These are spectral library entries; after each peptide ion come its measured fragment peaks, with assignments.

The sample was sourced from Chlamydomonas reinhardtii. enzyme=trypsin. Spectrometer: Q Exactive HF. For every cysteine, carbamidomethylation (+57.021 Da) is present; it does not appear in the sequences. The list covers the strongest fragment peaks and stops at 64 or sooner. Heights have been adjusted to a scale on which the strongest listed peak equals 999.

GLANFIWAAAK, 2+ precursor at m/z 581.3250
110.718	22	?
120.081	161	immonium F
130.087	37	y1-NH3
136.076	87	?
143.118	185	a2
147.113	65	y1
159.092	41	immonium W
168.478	36	?
169.098	67	?
171.113	114	b2
175.120	86	?
178.530	44	?
186.088	60	?
197.128	59	?
199.108	76	?
210.745	69	?
257.198	71	?
285.985	30	?
289.188	155	y3
314.133	171	?
333.177	433	?
359.960	132	?
360.222	145	y4
450.230	192	?
546.295	300	y5
659.386	461	y6
725.825	485	?
734.384	999	?
776.390	894	?
956.460	746	?
Match probability: 99%